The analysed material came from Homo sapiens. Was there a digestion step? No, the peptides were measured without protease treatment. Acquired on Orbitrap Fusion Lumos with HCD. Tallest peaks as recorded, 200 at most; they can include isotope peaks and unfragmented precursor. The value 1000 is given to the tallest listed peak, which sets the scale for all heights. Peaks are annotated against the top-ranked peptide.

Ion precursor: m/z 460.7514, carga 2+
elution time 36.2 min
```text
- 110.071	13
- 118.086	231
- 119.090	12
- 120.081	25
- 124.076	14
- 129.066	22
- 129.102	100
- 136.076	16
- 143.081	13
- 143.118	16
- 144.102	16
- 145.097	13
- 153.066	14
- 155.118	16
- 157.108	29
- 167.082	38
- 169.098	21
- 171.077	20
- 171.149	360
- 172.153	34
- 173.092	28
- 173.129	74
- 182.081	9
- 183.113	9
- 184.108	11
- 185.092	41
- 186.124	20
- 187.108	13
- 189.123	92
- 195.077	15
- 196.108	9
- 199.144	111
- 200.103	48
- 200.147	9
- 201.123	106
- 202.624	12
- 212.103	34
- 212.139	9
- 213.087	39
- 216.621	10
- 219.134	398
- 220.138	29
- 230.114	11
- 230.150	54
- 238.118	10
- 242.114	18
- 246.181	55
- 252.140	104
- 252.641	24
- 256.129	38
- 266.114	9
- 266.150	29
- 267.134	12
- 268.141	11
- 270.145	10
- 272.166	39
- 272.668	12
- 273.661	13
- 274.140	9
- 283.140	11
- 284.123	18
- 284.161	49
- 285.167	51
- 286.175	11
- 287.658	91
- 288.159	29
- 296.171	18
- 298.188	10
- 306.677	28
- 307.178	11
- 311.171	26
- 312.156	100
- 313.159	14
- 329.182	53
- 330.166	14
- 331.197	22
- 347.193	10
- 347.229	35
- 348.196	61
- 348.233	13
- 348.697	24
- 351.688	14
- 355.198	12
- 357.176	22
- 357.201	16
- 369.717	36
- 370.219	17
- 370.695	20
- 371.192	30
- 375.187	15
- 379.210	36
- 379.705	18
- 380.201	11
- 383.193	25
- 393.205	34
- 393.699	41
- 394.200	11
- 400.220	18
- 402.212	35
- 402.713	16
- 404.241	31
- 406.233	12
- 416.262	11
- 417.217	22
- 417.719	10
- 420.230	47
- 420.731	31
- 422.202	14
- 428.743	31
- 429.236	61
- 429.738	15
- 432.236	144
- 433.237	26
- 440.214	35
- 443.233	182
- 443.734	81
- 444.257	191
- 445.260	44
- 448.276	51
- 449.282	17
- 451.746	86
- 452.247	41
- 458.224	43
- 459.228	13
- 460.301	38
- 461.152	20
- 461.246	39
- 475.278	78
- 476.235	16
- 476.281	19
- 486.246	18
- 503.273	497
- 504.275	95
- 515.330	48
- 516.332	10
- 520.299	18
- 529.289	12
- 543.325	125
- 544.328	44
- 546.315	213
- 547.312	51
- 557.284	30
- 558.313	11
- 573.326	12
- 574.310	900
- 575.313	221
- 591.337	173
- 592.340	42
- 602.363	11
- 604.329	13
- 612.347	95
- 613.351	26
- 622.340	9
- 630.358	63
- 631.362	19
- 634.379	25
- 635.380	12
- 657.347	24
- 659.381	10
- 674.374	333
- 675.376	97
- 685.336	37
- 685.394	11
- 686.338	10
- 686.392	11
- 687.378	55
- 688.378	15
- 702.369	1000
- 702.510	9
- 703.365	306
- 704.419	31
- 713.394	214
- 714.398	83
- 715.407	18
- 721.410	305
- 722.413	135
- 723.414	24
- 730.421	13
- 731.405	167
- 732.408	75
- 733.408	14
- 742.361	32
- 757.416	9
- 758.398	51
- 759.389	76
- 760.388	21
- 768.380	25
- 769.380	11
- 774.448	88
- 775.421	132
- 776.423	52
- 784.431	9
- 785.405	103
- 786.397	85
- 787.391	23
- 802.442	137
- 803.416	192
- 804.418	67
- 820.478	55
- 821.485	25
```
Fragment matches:
y1 118.086
y2 219.134
y3 347.193
b2 285.167
b3 432.236
b4 503.273
b4^2 252.140
b5 574.310
b5^2 287.658
b6 702.369
b6^2 351.688
b7 803.416
b7^2 402.212
y2-18 201.123
y3-18 329.182
y3-17 330.166
y4-18 400.220
b2-17 268.141
b4-17 486.246
b5-17 557.284
b6-17 685.336
b7-18 785.405
b7-17 786.397
b7-18^2 393.205
b7-17^2 393.699
a3 404.241
a4 475.278
a5 546.315
a6 674.374
a7 775.421
precursor-18^2 451.746
internal AA 143.081
internal AQ 200.103
internal QT-18 212.103
internal QT 230.114
F immonium 120.081
y1 isotope 119.090
y2 isotope 220.138
b4^2 isotope 252.641
b5^2 isotope 288.159
b7-17^2 isotope 394.200
b7^2 isotope 402.713
b3 isotope 433.237
precursor-18^2 isotope 452.247
a4 isotope 476.281
b4 isotope 504.275
b5 isotope 575.313
a6 isotope 675.376
b6-17 isotope 686.338
a7 isotope 776.423
b7 isotope 804.418
Candidate: RQFAAQTV
P(correct): 99%
Formula: C40H65N13O12 | Calculated monoisotopic mass: 919.4876 Da | Intensity explained: 49% | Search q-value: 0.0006 | Protein: UBX domain-containing protein 4 (UBXN4, Q92575) | Taxon: Homo sapiens | Order not shown by the fragments: R1-Q2
Another precursor seems to contribute: RSTVVSTAV/2 at m/z 460.26, with y2 189.123, b4 444.257, b5 543.325, b6 630.358, b7 731.405, b8 802.442